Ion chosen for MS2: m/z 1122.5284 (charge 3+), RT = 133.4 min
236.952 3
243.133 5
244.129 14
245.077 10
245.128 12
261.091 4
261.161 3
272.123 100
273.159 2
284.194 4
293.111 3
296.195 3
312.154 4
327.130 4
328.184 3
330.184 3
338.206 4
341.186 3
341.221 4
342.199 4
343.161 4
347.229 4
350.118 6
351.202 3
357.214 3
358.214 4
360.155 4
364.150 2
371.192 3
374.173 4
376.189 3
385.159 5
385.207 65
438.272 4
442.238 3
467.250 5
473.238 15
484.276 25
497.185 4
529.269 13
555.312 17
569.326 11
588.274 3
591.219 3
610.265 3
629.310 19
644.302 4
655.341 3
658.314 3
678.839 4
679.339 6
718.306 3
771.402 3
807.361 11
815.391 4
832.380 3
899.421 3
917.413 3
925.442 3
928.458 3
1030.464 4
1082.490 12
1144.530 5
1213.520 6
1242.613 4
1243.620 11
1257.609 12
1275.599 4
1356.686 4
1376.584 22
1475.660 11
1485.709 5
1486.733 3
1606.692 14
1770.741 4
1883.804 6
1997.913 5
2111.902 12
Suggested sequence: [Carbamidomethyl]-VDIVAINDPFIDLNYMVYMFQYDSTHGK - 0.75; else none of these - 0.25
Measured neutral mass: 3364.563 Da
Fragment ions:
* 244.129 = a2
* 245.128 = PF internal
* 261.161 = FI internal
* 272.123 = b2
* 284.194 = IVA internal
* 327.130 = NDP internal
* 328.184 = DIV internal
* 342.199 = IDL internal
* 343.161 = IND internal
* 357.214 = a3
* 358.214 = PFI internal
* 360.155 = DPF internal
* 385.207 = b3
* 442.238 = y4
* 473.238 = DPFI internal
* 484.276 = b4
* 529.269 = y5
* 555.312 = b5
* 644.302 = y6
* 807.361 = y7
* 917.413 = y8-H2O
* 1082.490 = y9
* 1213.520 = y10
* 1376.584 = y11
* 1475.660 = y12
* 1606.692 = y13
* 1883.804 = y15
* 2111.902 = y17

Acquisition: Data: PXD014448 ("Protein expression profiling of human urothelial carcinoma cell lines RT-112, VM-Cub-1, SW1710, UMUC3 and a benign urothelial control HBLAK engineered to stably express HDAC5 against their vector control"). Sample source (organism): Homo sapiens. Conditions of this sample: strain: UM-UC-3; material: cultured cells; genotype: empty vector control; health: urothelial carcinoma; medium: DMEM GlutaMAX with 10% fetal calf serum. The proteins underwent trypsin digestion. Fragmentation was carried out by HCD, with Q Exactive as the instrument.